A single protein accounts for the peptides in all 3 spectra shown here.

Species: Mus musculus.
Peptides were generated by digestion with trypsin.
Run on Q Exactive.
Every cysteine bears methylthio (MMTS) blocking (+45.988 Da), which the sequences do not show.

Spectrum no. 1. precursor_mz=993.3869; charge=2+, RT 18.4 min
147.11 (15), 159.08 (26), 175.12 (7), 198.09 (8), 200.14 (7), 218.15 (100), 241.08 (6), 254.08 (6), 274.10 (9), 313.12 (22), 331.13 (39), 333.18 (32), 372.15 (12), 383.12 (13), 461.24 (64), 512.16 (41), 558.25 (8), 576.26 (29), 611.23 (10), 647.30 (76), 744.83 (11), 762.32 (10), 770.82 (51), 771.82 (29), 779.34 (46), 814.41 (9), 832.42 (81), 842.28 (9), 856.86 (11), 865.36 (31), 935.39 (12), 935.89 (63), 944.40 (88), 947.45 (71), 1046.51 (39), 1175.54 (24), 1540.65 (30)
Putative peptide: GTGDCSDEEVDGKADGADAK
Confidence in the match: secure
Annotated peaks: 147.11 -> y(1) | 218.15 -> y(2) | 333.18 -> y(3) | 461.24 -> y(5) | 576.26 -> y(6) | 647.30 -> y(7) | 832.42 -> y(9) | 947.45 -> y(10) | 1046.51 -> y(11) | 159.08 -> b(2) | 331.13 -> b(4) | 200.14 -> y(2)-H2O | 558.25 -> y(6)-H2O | 814.41 -> y(9)-H2O | 744.83 -> y(15)-H2O++ | 198.09 -> b(3)-H2O | 313.12 -> b(4)-H2O | 274.10 -> internal TGD

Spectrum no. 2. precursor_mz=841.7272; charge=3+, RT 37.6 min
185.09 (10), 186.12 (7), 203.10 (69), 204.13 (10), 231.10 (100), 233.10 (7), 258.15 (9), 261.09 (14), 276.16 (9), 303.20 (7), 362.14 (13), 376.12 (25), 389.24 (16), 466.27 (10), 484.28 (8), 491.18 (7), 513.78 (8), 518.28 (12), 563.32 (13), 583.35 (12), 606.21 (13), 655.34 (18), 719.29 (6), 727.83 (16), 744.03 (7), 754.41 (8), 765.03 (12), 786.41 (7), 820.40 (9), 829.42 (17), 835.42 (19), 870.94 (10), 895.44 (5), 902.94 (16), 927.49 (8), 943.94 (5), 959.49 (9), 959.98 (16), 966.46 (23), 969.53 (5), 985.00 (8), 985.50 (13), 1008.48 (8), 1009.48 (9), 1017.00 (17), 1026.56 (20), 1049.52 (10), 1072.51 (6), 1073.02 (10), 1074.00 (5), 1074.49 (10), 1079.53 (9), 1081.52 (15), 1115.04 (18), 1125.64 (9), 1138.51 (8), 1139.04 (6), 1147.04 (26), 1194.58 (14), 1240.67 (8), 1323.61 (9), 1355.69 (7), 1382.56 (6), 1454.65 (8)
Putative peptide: TEMEDLM(ox)SSKDDVGKSVHELEK
Confidence in the match: secure
Annotated peaks: 276.16 -> y(2) | 389.24 -> y(3) | 518.28 -> y(4) | 655.34 -> y(5) | 754.41 -> y(6) | 969.53 -> y(8) | 1026.56 -> y(9) | 513.78 -> y(9)++ | 1125.64 -> y(10) | 563.32 -> y(10)++ | 1240.67 -> y(11) | 1355.69 -> y(12) | 829.42 -> y(15)++ | 902.94 -> y(16)++ | 959.49 -> y(17)++ | 1017.00 -> y(18)++ | 1081.52 -> y(19)++ | 1147.04 -> y(20)++ | 765.03 -> y(20)+++ | 231.10 -> b(2) | 362.14 -> b(3) | 491.18 -> b(4) | 606.21 -> b(5) | 719.29 -> b(6) | 258.15 -> y(2)-H2O | 870.94 -> y(16)-CH4SO++ | 927.49 -> y(17)-CH4SO++ | 985.00 -> y(18)-CH4SO++ | 1008.48 -> y(18)-NH3++ | 1049.52 -> y(19)-CH4SO++ | 1072.51 -> y(19)-H2O++ | 1073.02 -> y(19)-NH3++ | 1115.04 -> y(20)-CH4SO++ | 1138.51 -> y(20)-NH3++ | 203.10 -> a(2) | 186.12 -> internal GK | 233.10 -> internal EM-CO | 261.09 -> internal EM | 376.12 -> internal MED | 985.50 -> y(18)-CH4SO++ M+1

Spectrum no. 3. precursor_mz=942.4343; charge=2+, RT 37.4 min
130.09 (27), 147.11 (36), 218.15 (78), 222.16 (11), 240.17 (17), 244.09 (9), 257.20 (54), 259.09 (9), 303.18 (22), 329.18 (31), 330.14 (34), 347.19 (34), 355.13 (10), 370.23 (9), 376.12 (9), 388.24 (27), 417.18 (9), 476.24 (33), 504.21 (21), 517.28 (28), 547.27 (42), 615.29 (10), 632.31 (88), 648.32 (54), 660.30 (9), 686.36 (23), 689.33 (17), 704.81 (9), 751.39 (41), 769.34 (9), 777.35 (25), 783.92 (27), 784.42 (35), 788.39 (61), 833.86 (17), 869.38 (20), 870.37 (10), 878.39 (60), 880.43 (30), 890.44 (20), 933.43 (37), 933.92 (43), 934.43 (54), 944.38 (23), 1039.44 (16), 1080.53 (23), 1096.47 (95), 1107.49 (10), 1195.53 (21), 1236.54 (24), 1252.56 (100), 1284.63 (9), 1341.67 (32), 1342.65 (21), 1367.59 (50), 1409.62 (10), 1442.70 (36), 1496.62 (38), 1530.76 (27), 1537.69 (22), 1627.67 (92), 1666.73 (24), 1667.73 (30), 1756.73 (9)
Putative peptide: KKMEDGVGCLETAEEAK
Confidence in the match: secure
Annotated peaks: 147.11 -> y(1) | 218.15 -> y(2) | 347.19 -> y(3) | 476.24 -> y(4) | 547.27 -> y(5) | 648.32 -> y(6) | 777.35 -> y(7) | 890.44 -> y(8) | 1039.44 -> y(9) | 1096.47 -> y(10) | 1195.53 -> y(11) | 1252.56 -> y(12) | 1367.59 -> y(13) | 1496.62 -> y(14) | 1627.67 -> y(15) | 878.39 -> y(16)++ | 257.20 -> b(2) | 388.24 -> b(3) | 517.28 -> b(4) | 632.31 -> b(5) | 689.33 -> b(6) | 788.39 -> b(7) | 1107.49 -> b(10) | 1236.54 -> b(11) | 704.81 -> b(13)++ | 1537.69 -> b(14) | 769.34 -> b(14)++ | 1666.73 -> b(15) | 833.86 -> b(15)++ | 869.38 -> b(16)++ | 130.09 -> y(1)-NH3 | 329.18 -> y(3)-H2O | 240.17 -> b(2)-NH3 | 370.23 -> b(3)-H2O | 615.29 -> b(5)-NH3 | 660.30 -> b(12)-H2O++ | 933.43 -> p-H2O++ | 933.92 -> p-NH3++ | 259.09 -> internal EE | 376.12 -> internal MED | 504.21 -> internal KMED | 1667.73 -> b(15) M+1

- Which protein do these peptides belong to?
  Myosin-9 (Myh9, Q8VDD5).